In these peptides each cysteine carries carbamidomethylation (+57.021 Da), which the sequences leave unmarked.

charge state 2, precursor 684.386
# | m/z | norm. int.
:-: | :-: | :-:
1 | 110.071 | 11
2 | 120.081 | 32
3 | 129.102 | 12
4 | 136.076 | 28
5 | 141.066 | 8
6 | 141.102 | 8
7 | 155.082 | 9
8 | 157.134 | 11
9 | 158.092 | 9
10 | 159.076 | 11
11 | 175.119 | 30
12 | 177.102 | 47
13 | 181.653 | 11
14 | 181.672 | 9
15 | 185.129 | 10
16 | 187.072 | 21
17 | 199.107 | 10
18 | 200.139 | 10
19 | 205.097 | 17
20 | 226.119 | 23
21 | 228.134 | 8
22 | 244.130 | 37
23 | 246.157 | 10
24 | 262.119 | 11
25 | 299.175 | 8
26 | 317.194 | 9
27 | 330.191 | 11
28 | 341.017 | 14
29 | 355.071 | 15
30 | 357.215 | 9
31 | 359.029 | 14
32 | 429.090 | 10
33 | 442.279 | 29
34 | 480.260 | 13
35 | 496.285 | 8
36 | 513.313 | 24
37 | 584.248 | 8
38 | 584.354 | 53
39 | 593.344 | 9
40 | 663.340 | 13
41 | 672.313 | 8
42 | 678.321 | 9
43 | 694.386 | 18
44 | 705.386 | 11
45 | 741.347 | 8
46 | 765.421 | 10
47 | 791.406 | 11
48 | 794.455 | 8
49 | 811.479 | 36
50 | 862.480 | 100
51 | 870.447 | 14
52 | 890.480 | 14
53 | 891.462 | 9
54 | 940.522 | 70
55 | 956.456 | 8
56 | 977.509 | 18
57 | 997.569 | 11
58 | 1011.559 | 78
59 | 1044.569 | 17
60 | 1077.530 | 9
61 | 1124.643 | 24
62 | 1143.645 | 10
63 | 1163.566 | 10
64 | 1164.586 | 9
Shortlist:
#1 SGVLAEQVAAGPLR - high
PTMs: none; Elemental formula: C59H102N18O19; Theoretical neutral mass: 1366.7569 Da; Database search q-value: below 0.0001; Precursor neutral mass: 1366.757 Da; Order taken from the database: S1-V3, Q7-V8, G11-L13
Peak annotations:
mz,ion
158.092,y1-17
175.119,y1
226.119,b3-18
244.130,b3
357.215,b4
442.279,y4
496.285,y5-17
513.313,y5
584.354,y6
794.455,y8-17
811.479,y8
940.522,y9
1011.559,y10
1124.643,y11

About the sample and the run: In terms of species, the sample is from Mycobacterium tuberculosis H37Rv. Proteins were cut into peptides with trypsin. Mass spectrometer used: Orbitrap Eclipse.